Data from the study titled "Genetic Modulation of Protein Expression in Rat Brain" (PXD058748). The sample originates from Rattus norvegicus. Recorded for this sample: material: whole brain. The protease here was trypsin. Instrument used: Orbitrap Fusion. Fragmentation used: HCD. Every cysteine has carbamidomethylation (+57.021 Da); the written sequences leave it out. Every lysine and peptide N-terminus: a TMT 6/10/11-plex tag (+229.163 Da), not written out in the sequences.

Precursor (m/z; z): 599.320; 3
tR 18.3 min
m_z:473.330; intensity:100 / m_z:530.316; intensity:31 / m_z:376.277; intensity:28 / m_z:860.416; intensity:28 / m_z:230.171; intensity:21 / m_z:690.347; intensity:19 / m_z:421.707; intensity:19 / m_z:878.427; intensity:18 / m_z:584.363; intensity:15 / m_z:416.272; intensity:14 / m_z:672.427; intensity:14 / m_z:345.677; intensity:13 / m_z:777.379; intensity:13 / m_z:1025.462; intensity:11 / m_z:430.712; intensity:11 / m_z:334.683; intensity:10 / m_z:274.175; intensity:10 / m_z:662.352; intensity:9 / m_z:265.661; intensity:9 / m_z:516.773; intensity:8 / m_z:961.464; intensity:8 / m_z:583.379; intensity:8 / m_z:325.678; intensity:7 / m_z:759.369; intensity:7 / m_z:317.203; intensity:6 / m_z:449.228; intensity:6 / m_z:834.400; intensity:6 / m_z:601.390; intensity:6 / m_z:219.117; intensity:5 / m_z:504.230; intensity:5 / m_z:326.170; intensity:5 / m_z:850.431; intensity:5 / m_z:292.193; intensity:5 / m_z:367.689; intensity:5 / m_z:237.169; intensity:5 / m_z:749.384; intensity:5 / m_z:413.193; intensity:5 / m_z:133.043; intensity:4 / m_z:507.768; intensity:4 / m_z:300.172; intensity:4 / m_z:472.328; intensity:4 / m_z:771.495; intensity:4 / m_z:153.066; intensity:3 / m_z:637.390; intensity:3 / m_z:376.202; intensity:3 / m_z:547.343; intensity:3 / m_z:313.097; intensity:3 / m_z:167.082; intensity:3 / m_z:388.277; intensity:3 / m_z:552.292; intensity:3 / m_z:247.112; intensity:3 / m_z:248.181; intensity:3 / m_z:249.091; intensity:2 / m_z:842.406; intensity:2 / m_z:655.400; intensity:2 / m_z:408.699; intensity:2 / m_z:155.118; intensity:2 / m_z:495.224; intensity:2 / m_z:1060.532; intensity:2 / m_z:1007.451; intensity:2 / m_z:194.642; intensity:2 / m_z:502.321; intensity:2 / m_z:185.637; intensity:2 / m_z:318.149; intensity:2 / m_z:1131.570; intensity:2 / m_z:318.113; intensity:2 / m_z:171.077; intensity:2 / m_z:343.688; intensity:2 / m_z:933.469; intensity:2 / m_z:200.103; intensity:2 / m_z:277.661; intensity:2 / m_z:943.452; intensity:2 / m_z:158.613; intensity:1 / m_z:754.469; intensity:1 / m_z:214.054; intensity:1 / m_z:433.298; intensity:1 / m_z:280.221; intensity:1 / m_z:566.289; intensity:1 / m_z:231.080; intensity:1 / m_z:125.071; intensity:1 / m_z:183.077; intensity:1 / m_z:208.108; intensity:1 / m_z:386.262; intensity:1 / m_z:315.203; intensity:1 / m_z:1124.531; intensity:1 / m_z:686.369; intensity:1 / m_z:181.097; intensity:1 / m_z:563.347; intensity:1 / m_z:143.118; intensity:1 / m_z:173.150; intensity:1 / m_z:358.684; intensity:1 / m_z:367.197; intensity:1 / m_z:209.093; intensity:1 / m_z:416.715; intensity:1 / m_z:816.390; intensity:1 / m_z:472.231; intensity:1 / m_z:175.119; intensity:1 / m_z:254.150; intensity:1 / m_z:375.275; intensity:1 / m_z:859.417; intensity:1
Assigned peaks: 376.277: y1 +K; 473.330: y2 +P; 237.169: y2²⁺; 601.390: y3 +Q; 672.427: y4 +A; 771.495: y5 +V; 317.203: b1 +S; 416.272: b2 +V; 530.316: b3 +N; 690.347: b4 +C; 777.379: b5 +S; 878.427: b6 +T; 1025.462: b7 +M[Oxidation]; 1124.531: b8 +V; 583.379: y3-H2O; 584.363: y3-NH3; 655.400: y4-NH3; 754.469: y5-NH3; 759.369: b5-H2O; 860.416: b6-H2O; 961.464: b7-CH4SO; 1007.451: b7-H2O; 1060.532: b8-CH4SO; 1131.570: b9-CH4SO; 388.277: a2; 502.321: a3; 662.352: a4; 749.384: a5; 850.431: a6; 200.103: AQ internal; 219.117: M[Oxidation]V-CO internal; 231.080: TM[Oxidation]-H2O internal; 247.112: M[Oxidation]V internal; 249.091: TM[Oxidation] internal; 318.149: M[Oxidation]VA internal; 133.043: Imm-C(cam); 230.171: tag ion
What it could be:
1. SVNCSTM[Oxidation]VAQPK - firm, 99%
Elemental formula: C69[13C]8H132N18[15N]2O24S2 | Calculated monoisotopic mass: 1794.9374 Da | Intensity explained: 66% | Cleavages seen: 11 of 11 | Protein: Septin (Septin7, A2VCW8) | Protein's organism: Rattus norvegicus | Order not shown by the fragments: none